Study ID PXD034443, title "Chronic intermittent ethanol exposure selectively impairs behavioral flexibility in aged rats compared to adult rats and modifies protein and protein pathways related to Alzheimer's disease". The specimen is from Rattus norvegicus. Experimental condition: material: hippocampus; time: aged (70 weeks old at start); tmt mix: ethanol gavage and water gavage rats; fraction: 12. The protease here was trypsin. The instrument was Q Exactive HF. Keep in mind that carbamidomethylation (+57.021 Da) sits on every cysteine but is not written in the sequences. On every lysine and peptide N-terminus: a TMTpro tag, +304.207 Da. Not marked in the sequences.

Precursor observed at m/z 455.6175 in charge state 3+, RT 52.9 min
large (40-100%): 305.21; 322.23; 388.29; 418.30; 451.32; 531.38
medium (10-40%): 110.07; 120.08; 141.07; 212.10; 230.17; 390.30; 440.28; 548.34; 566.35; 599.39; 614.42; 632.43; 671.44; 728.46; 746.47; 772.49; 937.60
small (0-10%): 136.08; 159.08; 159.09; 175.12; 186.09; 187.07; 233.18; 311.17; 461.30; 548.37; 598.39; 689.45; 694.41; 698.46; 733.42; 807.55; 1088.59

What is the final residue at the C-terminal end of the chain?
That is lysine (K).

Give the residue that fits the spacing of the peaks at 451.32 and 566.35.
The gap is 115.03, which matches aspartate (D), residue mass 115.03.

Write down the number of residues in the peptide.
Number of residues: 8.

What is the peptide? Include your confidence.
LPVAGGDK [highly likely] or LPVGAGDK [less likely]
Two adjacent residues could be the other way round.

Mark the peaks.
186.09 = AGG internal, 305.21 = intact tag, 390.30 = a(1), 418.30 = b(1), 451.32 = y(1), 548.34 = y(2)-H2O, 566.35 = y(2), 614.42 = b(3), 733.42 = y(5)-H2O